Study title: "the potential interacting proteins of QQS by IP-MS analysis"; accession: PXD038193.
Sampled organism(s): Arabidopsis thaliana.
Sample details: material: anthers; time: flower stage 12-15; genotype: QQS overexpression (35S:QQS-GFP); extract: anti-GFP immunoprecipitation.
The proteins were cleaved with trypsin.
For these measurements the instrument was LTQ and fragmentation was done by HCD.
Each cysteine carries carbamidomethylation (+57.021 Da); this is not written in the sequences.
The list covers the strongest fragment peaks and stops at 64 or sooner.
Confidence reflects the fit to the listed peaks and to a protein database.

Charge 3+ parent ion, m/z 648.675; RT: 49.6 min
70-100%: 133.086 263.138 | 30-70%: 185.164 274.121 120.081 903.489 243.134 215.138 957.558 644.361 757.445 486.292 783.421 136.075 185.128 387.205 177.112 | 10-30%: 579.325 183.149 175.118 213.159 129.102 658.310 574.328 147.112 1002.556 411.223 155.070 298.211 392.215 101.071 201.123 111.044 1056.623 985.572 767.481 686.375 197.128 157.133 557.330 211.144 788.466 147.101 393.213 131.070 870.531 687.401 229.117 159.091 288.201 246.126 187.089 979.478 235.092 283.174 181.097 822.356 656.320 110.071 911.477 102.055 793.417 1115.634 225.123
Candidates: {"VAQELDVPLGEDVGYAIR": "90%"}
Modified residues: none
Formula: C86H138N22O29
Calculated monoisotopic mass: 1943.0000 Da
Explained intensity: 10%
Backbone bonds with an ion: 6 of 17
Residues whose order the peaks leave open: V1-D6, V7-L9, G10-E11, D12-V13, G14-A16
Peak labels:
- 175.118: y1+
- 288.201: y2+
- 579.325: y5+
- 793.417: y7+
- 979.478: y9+
- 656.320: b6+
- 101.071: imm. Q
- 102.055: imm. E
- 136.075: imm. Y